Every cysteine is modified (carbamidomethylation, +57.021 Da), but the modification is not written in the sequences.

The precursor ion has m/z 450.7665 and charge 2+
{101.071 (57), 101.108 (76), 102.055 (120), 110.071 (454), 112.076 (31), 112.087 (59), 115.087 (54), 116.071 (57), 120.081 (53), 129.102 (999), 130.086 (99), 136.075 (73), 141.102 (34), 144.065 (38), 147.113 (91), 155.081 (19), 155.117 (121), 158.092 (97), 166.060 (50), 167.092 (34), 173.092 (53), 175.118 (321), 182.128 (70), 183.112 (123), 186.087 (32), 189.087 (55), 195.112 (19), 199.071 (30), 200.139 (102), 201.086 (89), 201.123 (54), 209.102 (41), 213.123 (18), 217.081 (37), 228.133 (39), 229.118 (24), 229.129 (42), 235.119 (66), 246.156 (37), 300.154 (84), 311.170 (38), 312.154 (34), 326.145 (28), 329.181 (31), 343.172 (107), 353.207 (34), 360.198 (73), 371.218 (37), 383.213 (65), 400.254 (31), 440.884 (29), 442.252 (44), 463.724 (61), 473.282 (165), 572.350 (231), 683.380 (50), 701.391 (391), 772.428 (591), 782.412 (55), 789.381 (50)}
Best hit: KAEVINAR 0.99
Modifications: none
Formula: C38H69N13O12
Calculated mass: 899.5189 Da
Mass error: -0.5 ppm
Explained intensity: 52%
Backbone bonds with an ion: 7 of 7
Order taken from the database: none
Marked peaks:
mz,ion
175.12,y1
246.16,y2
360.20,y3
473.28,y4
572.35,y5
701.39,y6
772.43,y7
200.14,b2
329.18,b3
158.09,y1-NH3
229.13,y2-NH3
343.17,y3-NH3
683.38,y6-H2O
182.13,b2-H2O
183.11,b2-NH3
311.17,b3-H2O
312.15,b3-NH3
101.11,a1
442.25,prec-NH3(2+)
173.09,AE-CO internal
186.09,NA internal
201.09,AE internal
201.12,EV-CO internal
228.13,IN internal
229.12,EV internal
300.15,AEV internal
102.06,immonium E
112.09,immonium R-NH3

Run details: The sample analysed here came from Rattus norvegicus. The sample: method: nanoLC-MS/MS, data-dependent acquisition, label-free. Digestion protease: trypsin.